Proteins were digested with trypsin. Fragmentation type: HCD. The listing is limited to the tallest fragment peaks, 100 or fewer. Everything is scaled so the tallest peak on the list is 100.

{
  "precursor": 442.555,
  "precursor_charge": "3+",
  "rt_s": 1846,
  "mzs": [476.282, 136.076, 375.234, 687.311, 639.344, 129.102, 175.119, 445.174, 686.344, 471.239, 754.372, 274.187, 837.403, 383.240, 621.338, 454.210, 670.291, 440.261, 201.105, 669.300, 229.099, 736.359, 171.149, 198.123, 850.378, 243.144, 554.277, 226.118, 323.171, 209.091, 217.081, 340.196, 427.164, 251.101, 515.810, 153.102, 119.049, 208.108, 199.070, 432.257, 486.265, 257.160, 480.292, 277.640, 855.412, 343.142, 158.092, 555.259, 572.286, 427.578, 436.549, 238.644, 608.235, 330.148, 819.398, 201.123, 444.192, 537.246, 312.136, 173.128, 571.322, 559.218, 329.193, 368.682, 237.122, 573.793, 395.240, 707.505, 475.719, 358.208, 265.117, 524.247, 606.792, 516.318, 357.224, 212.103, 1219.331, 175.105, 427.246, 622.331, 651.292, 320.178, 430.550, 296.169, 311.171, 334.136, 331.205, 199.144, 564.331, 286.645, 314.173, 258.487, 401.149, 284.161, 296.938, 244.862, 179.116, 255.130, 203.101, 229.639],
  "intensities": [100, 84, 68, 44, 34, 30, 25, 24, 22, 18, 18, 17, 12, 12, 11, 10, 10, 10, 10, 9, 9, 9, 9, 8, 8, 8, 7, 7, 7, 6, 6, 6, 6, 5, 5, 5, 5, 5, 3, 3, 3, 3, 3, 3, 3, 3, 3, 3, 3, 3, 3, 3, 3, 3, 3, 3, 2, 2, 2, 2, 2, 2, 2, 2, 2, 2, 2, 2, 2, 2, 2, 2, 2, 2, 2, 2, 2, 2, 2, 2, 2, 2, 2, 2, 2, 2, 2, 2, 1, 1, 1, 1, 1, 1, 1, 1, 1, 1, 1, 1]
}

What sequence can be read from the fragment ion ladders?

For precursor m/z 442.555 and charge 3+: neutral mass 1324.643 Da.

y ions in order from the C-terminus, measured from water plus a proton (19.018):
y1 175.119: +156.101 = R
y2 274.187: +99.068 = V
y3 375.234: +101.047 = T
y4 476.282: +101.048 = T
y5 639.344: +163.062 = Y
y6 754.372: +115.028 = perhaps D
y7 855.412: +101.040 = T
Remainder from the last y ion to MH+: 470.24 = residues not identified by this step

b fragments, read from the N-terminus, starting with one proton (1.007):
b2 243.144: +242.137 = a gap consistent with E + L/I, or K + N
b3 340.196: +97.052 = P
b4 471.239: +131.043 = M
b5 572.286: +101.047 = T
b6 687.311: +115.025 = perhaps D
b7 850.378: +163.067 = Y

Putting the steps together: (242.137 Da)PMT(115.025 Da)YTTVR. This is not a full sequence.

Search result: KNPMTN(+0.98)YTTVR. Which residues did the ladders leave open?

- KN: calculated 242.138, observed 242.137
- N(+0.98): calculated 115.027, observed 115.025
Whole peptide: calculated 1324.645 Da, measured 1324.643.

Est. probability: 99%
Ion assignments:
mz,ion
476.282,y_4
136.076,imm Y
375.234,y_3
687.311,b_6
639.344,y_5
175.119,y_1
445.174,int. PMTN(+0.98)
471.239,b_4
754.372,y_6
274.187,y_2
837.403,y_7-H2O
621.338,y_5-H2O
454.210,b_4-NH3
670.291,b_6-NH3
201.105,int. PM-CO
669.300,b_6-H2O
229.099,int. PM
736.359,y_6-H2O
850.378,b_7
243.144,b_2
554.277,b_5-H2O
226.118,b_2-NH3
323.171,b_3-NH3
217.081,int. TN(+0.98)
340.196,b_3
199.070,int. TN(+0.98)-H2O
257.160,y_2-NH3
277.640,b_5-H2O++
855.412,y_7
343.142,int. NPM
158.092,y_1-NH3
555.259,b_5-NH3
572.286,b_5
436.549,p-H2O+++
238.644,y_4++
608.235,int. PMTN(+0.98)Y
330.148,int. PMT
201.123,int. TV
444.192,int. NPMT
312.136,int. PMT-H2O
173.128,int. TV-CO
368.682,y_6-H2O++
237.122,int. YT-CO
358.208,y_3-NH3
265.117,int. YT
357.224,y_3-H2O
212.103,int. NP
175.105,int. TT-CO
320.178,y_5++
311.171,y_5-H2O++
286.645,b_5++
179.116,y_3-H2O++
203.101,int. TT
229.639,y_4-H2O++